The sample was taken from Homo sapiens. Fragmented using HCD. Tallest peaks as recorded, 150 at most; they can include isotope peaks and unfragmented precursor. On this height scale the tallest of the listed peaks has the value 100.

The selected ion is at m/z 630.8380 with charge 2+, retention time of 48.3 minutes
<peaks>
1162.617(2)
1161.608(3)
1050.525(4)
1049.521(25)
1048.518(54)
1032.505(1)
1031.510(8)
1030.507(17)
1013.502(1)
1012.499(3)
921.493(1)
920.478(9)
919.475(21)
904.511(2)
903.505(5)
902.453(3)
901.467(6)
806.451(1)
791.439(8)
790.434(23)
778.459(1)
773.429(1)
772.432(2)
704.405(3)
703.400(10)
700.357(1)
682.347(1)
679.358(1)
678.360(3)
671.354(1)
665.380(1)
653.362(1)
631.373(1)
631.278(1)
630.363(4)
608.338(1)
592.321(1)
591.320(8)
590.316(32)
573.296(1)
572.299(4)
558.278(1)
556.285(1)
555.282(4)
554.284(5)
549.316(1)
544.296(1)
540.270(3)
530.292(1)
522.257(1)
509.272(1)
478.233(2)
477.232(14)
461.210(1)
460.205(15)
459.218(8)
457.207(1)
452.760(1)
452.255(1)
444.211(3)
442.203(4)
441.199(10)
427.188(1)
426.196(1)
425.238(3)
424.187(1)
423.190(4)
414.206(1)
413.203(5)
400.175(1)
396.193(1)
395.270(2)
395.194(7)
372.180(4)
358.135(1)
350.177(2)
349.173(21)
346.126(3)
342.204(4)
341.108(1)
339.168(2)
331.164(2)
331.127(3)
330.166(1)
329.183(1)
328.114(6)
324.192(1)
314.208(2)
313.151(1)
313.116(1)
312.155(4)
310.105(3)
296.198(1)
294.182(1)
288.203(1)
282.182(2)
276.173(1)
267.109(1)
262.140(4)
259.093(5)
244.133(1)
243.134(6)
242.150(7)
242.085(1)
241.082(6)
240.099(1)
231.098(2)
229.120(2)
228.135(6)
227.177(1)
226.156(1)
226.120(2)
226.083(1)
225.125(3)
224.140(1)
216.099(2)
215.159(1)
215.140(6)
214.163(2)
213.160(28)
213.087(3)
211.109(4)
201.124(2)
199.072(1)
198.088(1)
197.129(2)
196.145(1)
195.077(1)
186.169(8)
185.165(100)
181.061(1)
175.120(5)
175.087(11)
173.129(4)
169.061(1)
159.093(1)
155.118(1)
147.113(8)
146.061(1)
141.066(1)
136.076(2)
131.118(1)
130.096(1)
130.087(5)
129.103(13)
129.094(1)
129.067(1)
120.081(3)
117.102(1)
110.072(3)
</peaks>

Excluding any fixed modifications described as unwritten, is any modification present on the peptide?
No.

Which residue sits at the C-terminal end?
Lysine (K).

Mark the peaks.
y1 +K at 147.113; y2 +D at 262.140; y3 +S at 349.173; y4 +Q at 477.232; y5 +L at 590.316; y6 +I at 703.400; y7 +S at 790.434; y8 +E at 919.475; y9 +E at 1048.518; y10 +I at 1161.608; b2 +VI at 213.160; b3 +E at 342.204; b5 +ES at 558.278; y1-18 at 129.103; y1-17 at 130.087; y2-18 at 244.133; y3-18 at 331.164; y4-18 at 459.218; y4-17 at 460.205; y8-18 at 901.467; y8-17 at 902.453; y9-18 at 1030.507; b3-18 at 324.192; b5-18 at 540.270; a2 at 185.165; a3 at 314.208; int. SI-28 at 173.129; int. QS-18 at 198.088; int. SI at 201.124; int. IE-28 at 215.140; int. QS at 216.099; int. IE-18 at 225.125; int. IL at 227.177; int. EE-28 at 231.098; int. EE-18 at 241.082; int. LQ at 242.150; int. IE at 243.134; int. EE at 259.093; int. ESI-18 at 312.155; int. QSD-18 at 313.116; int. EES-18 at 328.114; int. LQS at 329.183; int. ESI at 330.166; int. QSD at 331.127; int. EES at 346.126; int. IEE at 372.180; int. LQSD at 444.211; a2 M+1 at 186.169; b2 M+1 at 214.163; int. EE-18 M+1 at 242.085; y3 M+1 at 350.177; y4-17 M+1 at 461.210; y4 M+1 at 478.233; y5 M+1 at 591.320; y5 M+2 at 592.321; y6 M+1 at 704.405; y7 M+1 at 791.439; y8 M+1 at 920.478; y9-18 M+1 at 1031.510; y9-18 M+2 at 1032.505; y9 M+1 at 1049.521; y9 M+2 at 1050.525; y10 M+1 at 1162.617

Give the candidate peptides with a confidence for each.
VIEESILQSDK
Confidence: confident, 99%